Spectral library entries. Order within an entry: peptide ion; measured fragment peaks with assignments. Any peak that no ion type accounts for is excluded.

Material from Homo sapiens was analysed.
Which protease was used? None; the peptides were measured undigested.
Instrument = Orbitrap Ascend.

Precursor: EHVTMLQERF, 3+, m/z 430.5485
BEGIN PEAKS
pico 110.071 intens. 34.5 Imm-H
pico 120.081 intens. 43.1 Imm-F
pico 166.087 intens. 15.3 y1
pico 267.109 intens. 19.5 b2
pico 366.178 intens. 27.0 b3
pico 449.214 intens. 39.9 b4-H2O
pico 451.230 intens. 48.1 y3
pico 467.226 intens. 40.2 b4
pico 562.262 intens. 43.3 y4-NH3
pico 579.289 intens. 100.0 y4
pico 580.253 intens. 16.2 b5-H2O
pico 598.268 intens. 33.8 b5
pico 692.372 intens. 21.5 y5
END PEAKS
Confidence in the match: 99%

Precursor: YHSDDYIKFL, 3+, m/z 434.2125
BEGIN PEAKS
pico 110.071 intens. 16.1 Imm-H
pico 120.081 intens. 34.9 Imm-F
pico 132.102 intens. 8.9 y1
pico 136.076 intens. 100.0 Imm-Y
pico 242.187 intens. 30.0 internal IK
pico 276.171 intens. 8.4 internal KF
pico 279.171 intens. 15.0 y2
pico 301.129 intens. 68.6 b2
pico 388.160 intens. 9.8 b3
pico 407.265 intens. 52.6 y3
pico 503.190 intens. 18.2 b4
pico 520.350 intens. 21.3 y4
pico 600.207 intens. 10.0 b5-H2O
pico 618.214 intens. 79.5 b5
pico 753.283 intens. 8.3 a6
pico 763.273 intens. 11.5 b6-H2O
pico 781.282 intens. 33.7 b6
END PEAKS
Confidence in the match: 99%

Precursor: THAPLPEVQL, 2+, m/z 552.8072
BEGIN PEAKS
pico 110.071 intens. 18.5 Imm-H
pico 132.102 intens. 17.7 y1
pico 242.150 intens. 43.1 y2-H2O
pico 243.134 intens. 31.6 y2-NH3
pico 260.160 intens. 18.3 y2
pico 310.151 intens. 22.3 b3
pico 520.289 intens. 45.5 b5
pico 585.325 intens. 13.3 y5
pico 746.384 intens. 100.0 b7
pico 845.454 intens. 89.0 b8
END PEAKS
Confidence in the match: 99%

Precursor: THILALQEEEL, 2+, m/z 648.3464
BEGIN PEAKS
pico 132.102 intens. 61.4 y1
pico 239.113 intens. 37.4 b2
pico 243.135 intens. 82.2 y2-H2O
pico 352.199 intens. 73.9 b3
pico 465.284 intens. 66.8 b4
pico 536.321 intens. 93.2 b5
pico 777.462 intens. 92.4 b7
pico 906.505 intens. 96.4 b8
pico 1035.547 intens. 100.0 b9
END PEAKS
Confidence in the match: 99%

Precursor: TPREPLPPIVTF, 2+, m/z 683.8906
BEGIN PEAKS
pico 120.081 intens. 8.2 Imm-F
pico 166.087 intens. 7.3 y1
pico 173.129 intens. 3.8 internal VT-CO
pico 201.124 intens. 7.0 internal VT
pico 267.134 intens. 32.2 y2
pico 308.197 intens. 5.9 internal PLP
pico 396.225 intens. 6.3 b7 2+
pico 407.266 intens. 7.8 internal PPIV
pico 508.312 intens. 3.2 internal PPIVT
pico 593.344 intens. 4.5 internal PREPL
pico 666.392 intens. 6.3 a6
pico 673.392 intens. 21.2 y6
pico 694.388 intens. 64.5 b6
pico 791.443 intens. 8.6 b7
pico 888.494 intens. 48.8 b8
pico 973.588 intens. 28.6 a9
pico 1001.580 intens. 97.4 b9
pico 1072.654 intens. 18.7 a10
pico 1100.649 intens. 100.0 b10
pico 1201.693 intens. 21.2 b11
END PEAKS
Confidence in the match: 99%